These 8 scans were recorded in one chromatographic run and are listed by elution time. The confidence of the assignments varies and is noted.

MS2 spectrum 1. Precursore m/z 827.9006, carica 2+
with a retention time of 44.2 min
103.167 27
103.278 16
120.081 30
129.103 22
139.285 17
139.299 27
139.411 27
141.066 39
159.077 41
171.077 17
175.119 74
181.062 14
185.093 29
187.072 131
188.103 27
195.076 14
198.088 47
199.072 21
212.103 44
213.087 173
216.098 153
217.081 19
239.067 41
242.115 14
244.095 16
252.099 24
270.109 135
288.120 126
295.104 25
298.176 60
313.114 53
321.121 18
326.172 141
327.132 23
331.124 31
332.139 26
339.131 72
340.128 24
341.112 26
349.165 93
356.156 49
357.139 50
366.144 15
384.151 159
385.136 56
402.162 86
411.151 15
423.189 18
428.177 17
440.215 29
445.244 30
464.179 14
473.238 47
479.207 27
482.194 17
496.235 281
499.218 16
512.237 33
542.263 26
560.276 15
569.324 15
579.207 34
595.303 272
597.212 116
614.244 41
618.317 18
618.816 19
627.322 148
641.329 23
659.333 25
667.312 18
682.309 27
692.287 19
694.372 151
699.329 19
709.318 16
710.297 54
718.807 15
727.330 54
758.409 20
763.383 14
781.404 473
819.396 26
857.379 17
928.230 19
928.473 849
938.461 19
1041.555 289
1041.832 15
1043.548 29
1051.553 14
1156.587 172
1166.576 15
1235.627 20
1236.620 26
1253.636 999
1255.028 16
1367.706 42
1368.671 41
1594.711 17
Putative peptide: ADTNPDIFSVVFC[+71.0371]R
Posterior probability: 90%
Organism: Cellulophaga lytica
Peak annotations: 120.081: immonium F, 159.077: a2, 175.119: y1, 185.093: internal PD-CO, 187.072: b2, 188.103: internal TN-CO, 198.088: internal TN-H2O, 199.072: internal DT-H2O, 212.103: internal NP, 213.087: internal PD, 216.098: internal TN, 217.081: internal DT, 270.109: b3-H2O, 288.120: b3, 313.114: internal DTN-H2O, 326.172: internal PDI, 327.132: internal NPD, 331.124: internal DTN, 332.139: y2-NH3, 349.165: y2, 384.151: b4-H2O, 385.136: b4-NH3, 402.162: b4, 428.177: internal DTNP, 440.215: internal NPDI, 473.238: internal PDIF, 479.207: y3-NH3, 482.194: b5-NH3, 496.235: y3, 499.218: b5, 560.276: internal PDIFS, 595.303: y4, 597.212: b6-NH3, 614.244: b6, 618.317: y10-H2O++, 618.816: y10-H2O++ isotope, 627.322: y10++, 694.372: y5, 699.329: a7, 709.318: b7-H2O, 710.297: b7-NH3, 727.330: b7, 781.404: y6, 928.473: y7, 1041.555: y8, 1156.587: y9, 1235.627: y10-H2O, 1236.620: y10-NH3, 1253.636: y10

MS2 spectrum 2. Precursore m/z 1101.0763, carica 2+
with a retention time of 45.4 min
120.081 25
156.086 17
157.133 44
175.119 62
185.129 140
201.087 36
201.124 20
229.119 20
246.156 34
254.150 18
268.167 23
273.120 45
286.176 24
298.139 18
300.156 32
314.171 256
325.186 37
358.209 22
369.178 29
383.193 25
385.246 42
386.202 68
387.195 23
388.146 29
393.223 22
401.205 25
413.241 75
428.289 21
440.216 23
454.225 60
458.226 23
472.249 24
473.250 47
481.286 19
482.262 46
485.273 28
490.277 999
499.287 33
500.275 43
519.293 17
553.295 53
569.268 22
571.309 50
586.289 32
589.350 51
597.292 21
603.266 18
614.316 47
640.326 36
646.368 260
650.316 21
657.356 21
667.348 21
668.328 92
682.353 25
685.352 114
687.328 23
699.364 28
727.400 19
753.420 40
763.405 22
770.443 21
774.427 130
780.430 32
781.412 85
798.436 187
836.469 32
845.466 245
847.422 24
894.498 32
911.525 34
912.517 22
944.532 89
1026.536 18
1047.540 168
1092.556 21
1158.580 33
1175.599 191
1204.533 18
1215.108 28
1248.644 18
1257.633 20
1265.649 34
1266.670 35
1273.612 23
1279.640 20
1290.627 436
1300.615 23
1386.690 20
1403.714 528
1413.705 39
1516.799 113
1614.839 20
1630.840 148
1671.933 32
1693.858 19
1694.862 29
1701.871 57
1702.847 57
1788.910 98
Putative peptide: LAEVSANIIDQCVAQGVPFAR
Posterior probability: 90%
Organism: Cellulophaga lytica
Peak annotations: 120.081: immonium F, 157.133: a2, 175.119: y1, 185.129: b2, 201.087: internal AE, 201.124: internal EV-CO, 229.119: internal EV, 246.156: y2, 254.150: internal GVP, 273.120: internal SAN, 286.176: a3, 300.156: internal AEV, 314.171: b3, 385.246: a4, 386.202: internal SANI, 393.223: y3, 413.241: b4, 473.250: y4-NH3, 482.262: b5-H2O, 490.277: y4, 500.275: b5, 553.295: b6-H2O, 571.309: b6, 589.350: y5, 646.368: y6, 657.356: a7, 667.348: b7-H2O, 668.328: b7-NH3, 685.352: b7, 770.443: a8, 774.427: y7, 780.430: b8-H2O, 781.412: b8-NH3, 798.436: b8, 845.466: y8, 894.498: b9-NH3, 911.525: b9, 944.532: y9, 1047.540: y10, 1092.556: parent-NH3++, 1158.580: y11-NH3, 1175.599: y11, 1273.612: y12-NH3, 1290.627: y12, 1386.690: y13-NH3, 1403.714: y13, 1516.799: y14, 1630.840: y15, 1693.858: b17-H2O, 1694.862: b17-H2O isotope, 1701.871: y16, 1788.910: y17

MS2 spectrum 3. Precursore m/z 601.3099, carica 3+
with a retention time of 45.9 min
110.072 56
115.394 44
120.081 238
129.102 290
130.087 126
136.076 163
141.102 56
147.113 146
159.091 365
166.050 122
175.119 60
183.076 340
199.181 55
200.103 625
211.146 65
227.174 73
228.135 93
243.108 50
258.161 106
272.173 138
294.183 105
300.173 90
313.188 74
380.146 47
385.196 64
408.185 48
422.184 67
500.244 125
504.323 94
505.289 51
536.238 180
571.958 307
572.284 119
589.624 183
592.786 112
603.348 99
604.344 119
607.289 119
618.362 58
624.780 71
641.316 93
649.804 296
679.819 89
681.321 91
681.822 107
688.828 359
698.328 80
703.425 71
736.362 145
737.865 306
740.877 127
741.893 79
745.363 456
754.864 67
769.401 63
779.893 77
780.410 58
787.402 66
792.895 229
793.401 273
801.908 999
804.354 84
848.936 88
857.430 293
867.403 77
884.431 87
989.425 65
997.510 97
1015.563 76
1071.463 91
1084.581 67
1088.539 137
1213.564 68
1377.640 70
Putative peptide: AQLLYSEIDLNPLFK + a potassium ion in place of a proton (+37.956 Da) (site open)
Posterior probability: 90%
Organism: Cellulophaga lytica
Peak annotations: 120.081: immonium F, 129.102: y1-H2O, 130.087: y1-NH3, 136.076: immonium Y, 147.113: y1, 183.076: b2-NH3, 199.181: internal LL-CO, 200.103: b2, 211.146: internal PL, 227.174: internal LL, 228.135: internal LN, 294.183: y2, 313.188: b3, 380.146: internal YSE, 504.323: y4, 607.289: y10++, 618.362: y5, 679.819: y11-H2O++, 688.828: y11++, 736.362: y12-H2O++, 745.363: y12++, 787.402: b7-H2O, 792.895: y13-H2O++, 793.401: y13-NH3++, 801.908: y13++, 857.430: y14-NH3++, 867.403: y7-NH3, 884.431: y7, 997.510: y8, 1071.463: b9, 1213.564: y10, 1377.640: b12-H2O

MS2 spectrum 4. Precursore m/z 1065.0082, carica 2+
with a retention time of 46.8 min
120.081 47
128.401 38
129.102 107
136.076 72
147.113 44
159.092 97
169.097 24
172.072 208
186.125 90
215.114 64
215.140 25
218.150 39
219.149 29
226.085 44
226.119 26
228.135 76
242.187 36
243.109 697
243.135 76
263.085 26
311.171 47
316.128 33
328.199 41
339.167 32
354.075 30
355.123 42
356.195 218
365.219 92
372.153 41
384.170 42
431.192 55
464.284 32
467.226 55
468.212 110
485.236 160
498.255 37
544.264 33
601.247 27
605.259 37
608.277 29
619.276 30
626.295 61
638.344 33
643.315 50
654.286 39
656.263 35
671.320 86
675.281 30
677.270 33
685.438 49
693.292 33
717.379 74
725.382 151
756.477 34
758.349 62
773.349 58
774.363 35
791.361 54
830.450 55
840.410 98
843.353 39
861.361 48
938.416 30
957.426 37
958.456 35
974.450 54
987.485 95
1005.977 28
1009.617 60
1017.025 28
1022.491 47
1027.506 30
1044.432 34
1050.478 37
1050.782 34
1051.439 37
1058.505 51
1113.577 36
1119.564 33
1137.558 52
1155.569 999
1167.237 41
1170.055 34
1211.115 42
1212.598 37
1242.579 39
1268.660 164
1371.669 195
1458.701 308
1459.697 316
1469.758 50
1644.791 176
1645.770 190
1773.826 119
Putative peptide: NGAIEWSCLPAFDSSSVFAK
Posterior probability: 90%
Organism: Cellulophaga lytica
Peak annotations: 120.081: immonium F, 129.102: y1-H2O, 147.113: y1, 159.092: immonium W, 169.097: internal PA, 172.072: b2, 215.114: a3, 215.140: internal IE-CO, 218.150: y2, 226.085: b3-NH3, 243.109: b3, 243.135: internal IE, 316.128: internal EW, 328.199: a4, 339.167: b4-NH3, 356.195: b4, 365.219: y3, 431.192: internal PAFD, 464.284: y4, 467.226: b5-H2O, 468.212: b5-NH3, 485.236: b5, 605.259: internal PAFDSS, 638.344: y6, 654.286: b6-NH3, 671.320: b6, 725.382: y7, 758.349: b7, 840.410: y8, 843.353: b8-H2O, 861.361: b8, 957.426: b9-NH3, 974.450: b9, 987.485: y9, 1058.505: y10, 1137.558: y11-H2O, 1155.569: y11, 1268.660: y12, 1371.669: y13, 1458.701: y14, 1459.697: y14 isotope, 1644.791: y15, 1773.826: y16

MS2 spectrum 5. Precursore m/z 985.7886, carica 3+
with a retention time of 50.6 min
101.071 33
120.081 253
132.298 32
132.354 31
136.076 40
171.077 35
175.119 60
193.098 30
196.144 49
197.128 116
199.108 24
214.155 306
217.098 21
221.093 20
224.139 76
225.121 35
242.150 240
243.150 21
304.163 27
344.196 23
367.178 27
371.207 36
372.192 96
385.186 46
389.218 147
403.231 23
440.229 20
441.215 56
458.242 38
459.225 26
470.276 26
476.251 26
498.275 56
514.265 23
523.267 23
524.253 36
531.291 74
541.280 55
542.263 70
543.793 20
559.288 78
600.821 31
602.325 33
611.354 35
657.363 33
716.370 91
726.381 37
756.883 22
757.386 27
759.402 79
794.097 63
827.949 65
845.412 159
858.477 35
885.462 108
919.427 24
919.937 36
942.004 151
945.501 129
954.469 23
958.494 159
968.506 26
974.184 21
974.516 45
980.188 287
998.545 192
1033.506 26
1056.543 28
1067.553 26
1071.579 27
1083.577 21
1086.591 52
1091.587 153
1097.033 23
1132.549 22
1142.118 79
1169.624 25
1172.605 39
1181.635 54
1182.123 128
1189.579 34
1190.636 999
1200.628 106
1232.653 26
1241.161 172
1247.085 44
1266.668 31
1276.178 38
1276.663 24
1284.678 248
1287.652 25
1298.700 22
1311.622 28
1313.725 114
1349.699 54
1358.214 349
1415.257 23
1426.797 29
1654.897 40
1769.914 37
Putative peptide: GYNQDNAEIISFYMDNLSVSEASLRP and a sodium ion in place of a proton (+21.982 Da), position not fixed by the fragments
Posterior probability: 40%
Peak annotations: 101.071: immonium Q, 120.081: immonium F, 136.076: immonium Y, 193.098: a2, 221.093: b2, 759.402: y7, 858.477: y8, 919.427: y16++, 945.501: y9, 1097.033: y19++, 1132.549: y20++, 1189.579: y21++, 1247.085: y22++

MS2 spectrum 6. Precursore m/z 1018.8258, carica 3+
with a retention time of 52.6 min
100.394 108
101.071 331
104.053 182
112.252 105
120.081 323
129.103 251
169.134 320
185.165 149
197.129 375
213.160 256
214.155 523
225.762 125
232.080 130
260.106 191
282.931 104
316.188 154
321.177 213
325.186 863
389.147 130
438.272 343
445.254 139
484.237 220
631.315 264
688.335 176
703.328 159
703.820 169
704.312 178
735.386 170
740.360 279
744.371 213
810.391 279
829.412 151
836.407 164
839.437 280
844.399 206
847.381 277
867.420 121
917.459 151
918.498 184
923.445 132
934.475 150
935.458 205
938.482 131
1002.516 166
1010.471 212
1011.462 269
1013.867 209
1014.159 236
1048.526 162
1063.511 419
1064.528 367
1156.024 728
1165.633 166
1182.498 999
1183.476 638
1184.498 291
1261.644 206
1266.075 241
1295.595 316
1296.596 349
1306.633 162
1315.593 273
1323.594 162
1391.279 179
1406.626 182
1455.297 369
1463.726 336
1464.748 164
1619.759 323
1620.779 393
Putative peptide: VLFTMNEVEMQLPVQIGDYTDFYSSK
Posterior probability: 90%
Error: +5.0 ppm
Organism: Cellulophaga lytica
Order not shown by the fragments: V1-L2, F3-V8, M10-L12, P13-Q15, G17-Y19, T20-D21, S24-K26
Peak annotations: 101.071: immonium Q, 104.053: immonium M, 120.081: immonium F, 129.103: y1-H2O, 185.165: a2, 213.160: b2, 321.177: y3, 325.186: internal PVQ, 389.147: internal EMQ, 438.272: internal QLPV, 484.237: y4, 631.315: y5, 688.335: b6-H2O, 703.328: y12-H2O++, 703.820: y12-NH3++, 810.391: y14++, 847.381: y7, 917.459: b8-NH3, 934.475: b8, 1063.511: b9, 1182.498: y10, 1295.595: y11, 1296.596: y11 isotope, 1406.626: y12-NH3, 1619.759: y14

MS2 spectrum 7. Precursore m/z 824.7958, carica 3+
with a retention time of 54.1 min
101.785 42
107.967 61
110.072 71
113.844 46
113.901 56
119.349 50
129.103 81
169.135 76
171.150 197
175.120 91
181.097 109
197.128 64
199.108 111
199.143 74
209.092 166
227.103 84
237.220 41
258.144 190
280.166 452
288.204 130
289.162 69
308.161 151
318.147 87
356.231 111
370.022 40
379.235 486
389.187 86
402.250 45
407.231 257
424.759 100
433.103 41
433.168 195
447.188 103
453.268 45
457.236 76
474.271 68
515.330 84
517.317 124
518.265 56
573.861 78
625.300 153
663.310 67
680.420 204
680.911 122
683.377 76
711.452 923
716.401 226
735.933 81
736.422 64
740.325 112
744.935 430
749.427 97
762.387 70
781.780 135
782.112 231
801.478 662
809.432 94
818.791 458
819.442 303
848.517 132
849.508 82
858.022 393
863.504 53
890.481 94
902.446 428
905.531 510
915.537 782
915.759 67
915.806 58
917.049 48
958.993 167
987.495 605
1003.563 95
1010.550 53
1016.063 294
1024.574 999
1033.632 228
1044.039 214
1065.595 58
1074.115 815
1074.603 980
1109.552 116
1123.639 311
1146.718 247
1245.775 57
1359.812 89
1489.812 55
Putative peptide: EPVVW[Dioxidation]DILENVLKGHPVLLNR
Posterior probability: 90%
Error: +4.8 ppm
Organism: Cellulophaga lytica
Order not shown by the fragments: P16-V17
Peak annotations: 110.072: immonium H, 169.135: internal PV-CO, 171.150: internal VV-CO, 175.120: y1, 197.128: internal PV, 199.108: a2, 199.143: internal VV, 209.092: b2-H2O, 227.103: b2, 289.162: y2, 308.161: b3-H2O, 318.147: internal VW[Dioxidation], 356.231: y6++, 402.250: y3, 407.231: b4-H2O, 424.759: y7++, 447.188: internal W[Dioxidation]DI, 453.268: y8++, 515.330: y4, 517.317: y9++, 573.861: y10++, 625.300: b5-H2O, 680.420: y12++, 711.452: y6, 716.401: y18+++, 735.933: y13-H2O++, 736.422: y13-NH3++, 740.325: b6-H2O, 744.935: y13++, 749.427: y19+++, 781.780: y20+++, 782.112: y20+++ isotope, 801.478: y14++, 818.791: parent-H2O+++, 848.517: y7, 849.508: y15-NH3++, 858.022: y15++, 905.531: y8, 915.537: y16++, 1016.063: y17-NH3++, 1024.574: y17++, 1033.632: y9, 1065.595: y18-NH3++, 1074.115: y18++, 1123.639: y19++, 1146.718: y10, 1245.775: y11, 1359.812: y12

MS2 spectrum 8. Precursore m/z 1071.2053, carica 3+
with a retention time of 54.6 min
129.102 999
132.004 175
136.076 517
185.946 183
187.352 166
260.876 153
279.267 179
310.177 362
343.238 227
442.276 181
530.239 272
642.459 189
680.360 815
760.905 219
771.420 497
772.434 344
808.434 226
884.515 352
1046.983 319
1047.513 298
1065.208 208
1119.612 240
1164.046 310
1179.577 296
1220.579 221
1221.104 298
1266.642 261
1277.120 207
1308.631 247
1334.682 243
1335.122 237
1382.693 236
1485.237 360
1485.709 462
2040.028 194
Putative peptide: KITAEDIISFYMN[Deamidated]YVLENEKQPSSVYK picked at isotope +1
Posterior probability: 85%
Organism: Cellulophaga lytica
Order not shown by the fragments: K1-I2, A4-D6, S9-F10, Y11-Y14, V15-L16, E17-K20, P22-V25, Y26-K27
Peak annotations: 129.102: y1-H2O, 136.076: immonium Y, 310.177: y2, 343.238: b3, 680.360: y6, 760.905: y13++, 771.420: b7, 808.434: y7, 884.515: b8, 1046.983: y17++, 1065.208: parent-NH3+++, 1164.046: y19++, 1220.579: y20++, 1277.120: y21++, 1308.631: y11, 1485.237: y25++

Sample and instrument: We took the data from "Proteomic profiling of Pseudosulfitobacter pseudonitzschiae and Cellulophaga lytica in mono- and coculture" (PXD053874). Organisms in this study: Cellulophaga lytica and Pseudosulfitobacter pseudonitzschiae. The digesting enzyme was trypsin. Which instrument and fragmentation? Orbitrap Exploris 480 and HCD.